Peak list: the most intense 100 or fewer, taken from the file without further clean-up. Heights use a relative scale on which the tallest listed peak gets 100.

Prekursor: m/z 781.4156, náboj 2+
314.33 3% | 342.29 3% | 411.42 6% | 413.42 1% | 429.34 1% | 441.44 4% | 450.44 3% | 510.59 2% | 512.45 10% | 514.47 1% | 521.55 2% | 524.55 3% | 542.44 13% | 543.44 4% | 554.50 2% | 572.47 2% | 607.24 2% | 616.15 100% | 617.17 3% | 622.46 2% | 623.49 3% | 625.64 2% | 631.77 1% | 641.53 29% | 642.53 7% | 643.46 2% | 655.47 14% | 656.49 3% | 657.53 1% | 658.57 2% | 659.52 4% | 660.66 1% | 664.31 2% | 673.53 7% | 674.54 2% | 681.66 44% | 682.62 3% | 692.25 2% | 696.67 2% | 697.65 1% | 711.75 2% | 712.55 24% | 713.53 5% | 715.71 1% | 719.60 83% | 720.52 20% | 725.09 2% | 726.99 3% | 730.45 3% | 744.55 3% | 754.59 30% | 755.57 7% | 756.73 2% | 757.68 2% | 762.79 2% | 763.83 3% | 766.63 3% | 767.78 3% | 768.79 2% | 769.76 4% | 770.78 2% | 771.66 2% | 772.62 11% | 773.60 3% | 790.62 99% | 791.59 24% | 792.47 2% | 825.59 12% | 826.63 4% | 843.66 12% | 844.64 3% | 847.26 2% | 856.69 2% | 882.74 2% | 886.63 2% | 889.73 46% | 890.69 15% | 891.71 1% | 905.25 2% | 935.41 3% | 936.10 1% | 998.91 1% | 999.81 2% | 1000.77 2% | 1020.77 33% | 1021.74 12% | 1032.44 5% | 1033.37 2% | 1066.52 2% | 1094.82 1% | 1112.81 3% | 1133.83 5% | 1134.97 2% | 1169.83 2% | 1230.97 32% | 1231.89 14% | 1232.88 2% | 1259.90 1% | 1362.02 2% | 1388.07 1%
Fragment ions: 450.44 = y3 | 719.60 = y6 | 790.62 = y7 | 889.73 = y8 | 1020.77 = y9 | 1133.83 = y10 | 1230.97 = y11 | 616.15 = y11^2 | 681.66 = y12^2 | 542.44 = b5 | 673.53 = b6 | 843.66 = b8 | 1112.81 = b11 | 314.33 = b3-H2O | 411.42 = b4-H2O | 524.55 = b5-H2O | 655.47 = b6-H2O | 754.59 = b7-H2O | 825.59 = b8-H2O | 543.44 = b5 M+1 | 674.54 = b6 M+1 | 720.52 = y6 M+1 | 755.57 = b7-H2O M+1 | 791.59 = y7 M+1 | 844.64 = b8 M+1 | 890.69 = y8 M+1 | 1021.74 = y9 M+1 | 1134.97 = y10 M+1 | 1231.89 = y11 M+1
Assignment: ISMPIMVAPTAFQR
Certainty: 0.99
Modifications: none | Intensity explained: 74% | Cleavages seen: 8 of 13 | Protein match: (S)-2-hydroxy-acid oxidase (SELMODRAFT_266585, D8QNN2) | Location: 73-86 | Order not fixed by the main ion series: I1-S2, P9-A11, F12-R14

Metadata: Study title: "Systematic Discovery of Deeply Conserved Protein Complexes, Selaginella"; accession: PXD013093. Biological source: Selaginella moellendorffii. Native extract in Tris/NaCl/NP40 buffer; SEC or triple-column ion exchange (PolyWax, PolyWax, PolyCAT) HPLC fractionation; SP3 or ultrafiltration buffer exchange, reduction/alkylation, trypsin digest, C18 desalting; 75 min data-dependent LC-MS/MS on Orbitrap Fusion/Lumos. The sample: run type: fraction series; material: green tissue; extract: native protein extract, size exclusion chromatography; fraction: SEC fraction 23. enzyme=trypsin. Instrument for these spectra: Orbitrap Fusion Lumos. Fragment tolerance: 0.5 m/z.